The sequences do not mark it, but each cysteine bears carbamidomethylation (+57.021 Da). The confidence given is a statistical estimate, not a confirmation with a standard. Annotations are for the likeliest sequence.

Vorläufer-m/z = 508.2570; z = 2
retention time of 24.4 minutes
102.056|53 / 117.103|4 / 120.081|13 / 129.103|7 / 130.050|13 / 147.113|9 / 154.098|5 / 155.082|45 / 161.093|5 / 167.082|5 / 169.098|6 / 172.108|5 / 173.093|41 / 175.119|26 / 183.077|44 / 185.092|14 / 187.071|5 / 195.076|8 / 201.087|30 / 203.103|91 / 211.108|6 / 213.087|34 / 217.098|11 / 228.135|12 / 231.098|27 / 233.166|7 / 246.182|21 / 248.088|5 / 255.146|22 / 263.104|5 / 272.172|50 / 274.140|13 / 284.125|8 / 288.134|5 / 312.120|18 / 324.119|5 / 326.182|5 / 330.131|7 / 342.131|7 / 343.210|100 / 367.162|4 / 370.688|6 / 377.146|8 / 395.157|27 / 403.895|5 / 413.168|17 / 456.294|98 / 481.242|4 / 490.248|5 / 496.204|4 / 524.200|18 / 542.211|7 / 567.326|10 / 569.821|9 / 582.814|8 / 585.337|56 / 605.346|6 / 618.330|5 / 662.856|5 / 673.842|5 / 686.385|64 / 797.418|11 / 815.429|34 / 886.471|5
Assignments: y1 (175.119), y2 (272.172), y3 (343.210), y4 (456.294), y5 (585.337), y6 (686.385), y7 (815.429), y8 (886.471), b2 (201.087), b3 (330.131), y2-NH3 (255.146), y3-NH3 (326.182), y5-H2O (567.326), y7-H2O (797.418), b2-H2O (183.077), b3-H2O (312.120), b4-H2O (413.168), b5-H2O (542.211), a1 (102.056), a2 (173.093), AP internal (169.098), ET-CO internal (203.103), ET-H2O internal (213.087), ET internal (231.098)
First choice: EAETEIAPR, probability 99%
Mods: none | Molecular formula: C42H70N12O17 | Monoisotopic mass: 1014.4982 Da | Precursor error: +1.2 ppm | Intensity explained: 70% | Bonds covered: 8 of 8 | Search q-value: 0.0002 | Source protein: Uncharacterized protein (AXG93_2018s1220, A0A176WFA4) | Precursor neutral mass: 1014.499 Da

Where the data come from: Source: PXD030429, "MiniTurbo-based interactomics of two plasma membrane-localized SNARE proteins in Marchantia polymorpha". The sample comes from Marchantia polymorpha. Peptides were produced with trypsin as the protease. Data were collected with HCD fragmentation on Q Exactive.